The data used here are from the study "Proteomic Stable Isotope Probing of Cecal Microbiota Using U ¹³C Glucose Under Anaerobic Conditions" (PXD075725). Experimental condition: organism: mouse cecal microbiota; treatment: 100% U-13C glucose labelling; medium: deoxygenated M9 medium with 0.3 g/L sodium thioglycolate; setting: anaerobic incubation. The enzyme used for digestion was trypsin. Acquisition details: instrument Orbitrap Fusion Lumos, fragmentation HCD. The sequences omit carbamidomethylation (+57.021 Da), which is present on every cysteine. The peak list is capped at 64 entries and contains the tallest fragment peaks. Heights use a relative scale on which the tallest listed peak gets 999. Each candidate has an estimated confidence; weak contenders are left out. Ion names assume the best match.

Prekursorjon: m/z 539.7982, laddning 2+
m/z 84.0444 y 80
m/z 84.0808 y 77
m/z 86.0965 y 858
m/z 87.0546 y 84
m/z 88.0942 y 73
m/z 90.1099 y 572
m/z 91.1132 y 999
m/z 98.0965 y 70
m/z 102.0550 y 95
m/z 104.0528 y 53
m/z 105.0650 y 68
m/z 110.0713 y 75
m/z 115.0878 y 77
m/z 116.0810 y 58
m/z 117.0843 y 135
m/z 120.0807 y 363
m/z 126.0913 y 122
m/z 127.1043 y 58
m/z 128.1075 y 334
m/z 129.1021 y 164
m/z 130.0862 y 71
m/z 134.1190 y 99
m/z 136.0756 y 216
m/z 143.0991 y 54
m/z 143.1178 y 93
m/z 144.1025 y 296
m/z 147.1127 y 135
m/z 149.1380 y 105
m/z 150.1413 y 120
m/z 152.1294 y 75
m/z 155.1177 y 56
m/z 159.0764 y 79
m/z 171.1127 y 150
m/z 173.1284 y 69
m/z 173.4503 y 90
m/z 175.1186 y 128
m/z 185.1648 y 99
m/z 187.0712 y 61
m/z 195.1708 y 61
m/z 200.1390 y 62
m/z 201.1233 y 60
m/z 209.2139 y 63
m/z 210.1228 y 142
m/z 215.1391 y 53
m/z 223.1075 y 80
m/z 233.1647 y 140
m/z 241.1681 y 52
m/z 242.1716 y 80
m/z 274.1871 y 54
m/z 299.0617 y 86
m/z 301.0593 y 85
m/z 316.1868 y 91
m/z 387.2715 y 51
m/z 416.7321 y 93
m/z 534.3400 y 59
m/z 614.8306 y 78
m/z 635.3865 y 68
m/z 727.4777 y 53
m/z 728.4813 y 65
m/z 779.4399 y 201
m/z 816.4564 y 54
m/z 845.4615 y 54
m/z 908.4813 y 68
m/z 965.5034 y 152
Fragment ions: {"Imm-L/I": 86.0965, "Imm-F": 120.0807, "y7": 779.4399, "y9": 965.5034, "b2": 171.1127, "y1": 175.1186, "Imm-E": 102.0550, "a2": 143.1178, "Imm-E-H2O": 84.0444, "y5": 635.3865, "y8": 908.4813, "y4": 534.3400, "y2": 274.1871, "y3": 387.2715}
Top hit: LGEGSTFIVR [high]
Modified residues: none | Elemental formula: C48H79N13O15 | Calculated mass: 1077.5819 Da | Mass error: -0.0 ppm | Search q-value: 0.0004 | Residues the ladder does not order: G4-S5